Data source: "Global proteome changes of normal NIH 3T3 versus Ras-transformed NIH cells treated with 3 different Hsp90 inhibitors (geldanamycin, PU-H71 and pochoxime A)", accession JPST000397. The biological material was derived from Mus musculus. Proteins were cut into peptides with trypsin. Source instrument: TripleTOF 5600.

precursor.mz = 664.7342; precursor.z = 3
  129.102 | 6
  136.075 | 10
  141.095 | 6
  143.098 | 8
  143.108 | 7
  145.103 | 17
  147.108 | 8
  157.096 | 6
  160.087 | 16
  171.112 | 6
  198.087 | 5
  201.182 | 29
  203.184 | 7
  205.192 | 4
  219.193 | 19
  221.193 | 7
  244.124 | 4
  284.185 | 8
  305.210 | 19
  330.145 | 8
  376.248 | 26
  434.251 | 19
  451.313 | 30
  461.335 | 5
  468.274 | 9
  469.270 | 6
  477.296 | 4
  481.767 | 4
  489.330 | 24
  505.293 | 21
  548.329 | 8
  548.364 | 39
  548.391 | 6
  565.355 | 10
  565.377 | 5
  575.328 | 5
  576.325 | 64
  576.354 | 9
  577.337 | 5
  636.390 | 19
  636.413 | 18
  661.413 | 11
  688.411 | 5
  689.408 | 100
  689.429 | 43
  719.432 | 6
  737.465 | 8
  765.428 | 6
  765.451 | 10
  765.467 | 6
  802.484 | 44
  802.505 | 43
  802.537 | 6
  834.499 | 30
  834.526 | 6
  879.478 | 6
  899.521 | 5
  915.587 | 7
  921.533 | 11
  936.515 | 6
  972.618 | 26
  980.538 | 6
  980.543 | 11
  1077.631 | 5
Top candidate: [iTRAQ8plex]-EAALILGVSPTANK[iTRAQ8plex] (almost certain, 99%)
Modifications: an iTRAQ 8-plex tag on the N-terminus and an iTRAQ 8-plex tag on K14
Theoretical neutral mass: 1991.1876 Da
Precursor mass error: -3.4 ppm
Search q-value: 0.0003
From protein: Mitochondrial import inner membrane translocase subunit TIM14 (Dnajc19, Q9CQV7)
Location: 62-75
Neutral mass: 1991.181 Da
Residues the ladder does not order: P10-T11
Annotated peaks:
  129.102 | 6 GV-CO internal
  136.075 | 10 ?
  141.095 | 6 ?
  143.098 | 8 ?
  143.108 | 7 ?
  145.103 | 17 ?
  147.108 | 8 ?
  157.096 | 6 GV internal
  160.087 | 16 ?
  171.112 | 6 LG internal
  198.087 | 5 ?
  201.182 | 29 ?
  203.184 | 7 ?
  205.192 | 4 ?
  219.193 | 19 ?
  221.193 | 7 ?
  244.124 | 4 ?
  284.185 | 8 ?
  305.210 | 19 ?
  330.145 | 8 ?
  376.248 | 26 ?
  434.251 | 19 b1
  451.313 | 30 y1
  461.335 | 5 ?
  468.274 | 9 ?
  469.270 | 6 ?
  477.296 | 4 a2
  481.767 | 4 ?
  489.330 | 24 ?
  505.293 | 21 b2
  548.329 | 8 a3
  548.364 | 39 ?
  548.391 | 6 ?
  565.355 | 10 y2
  565.377 | 5 ?
  575.328 | 5 ?
  576.325 | 64 b3
  576.354 | 9 ?
  577.337 | 5 ?
  636.390 | 19 y3
  636.413 | 18 ?
  661.413 | 11 ?
  688.411 | 5 ?
  689.408 | 100 b4
  689.429 | 43 ?
  719.432 | 6 y4-H2O
  737.465 | 8 ?
  765.428 | 6 ?
  765.451 | 10 ?
  765.467 | 6 ?
  802.484 | 44 ?
  802.505 | 43 b5
  802.537 | 6 ?
  834.499 | 30 y5
  834.526 | 6 ?
  879.478 | 6 ?
  899.521 | 5 ?
  915.587 | 7 b6
  921.533 | 11 y6
  936.515 | 6 ?
  972.618 | 26 b7
  980.538 | 6 ?
  980.543 | 11 ?
  1077.631 | 5 y8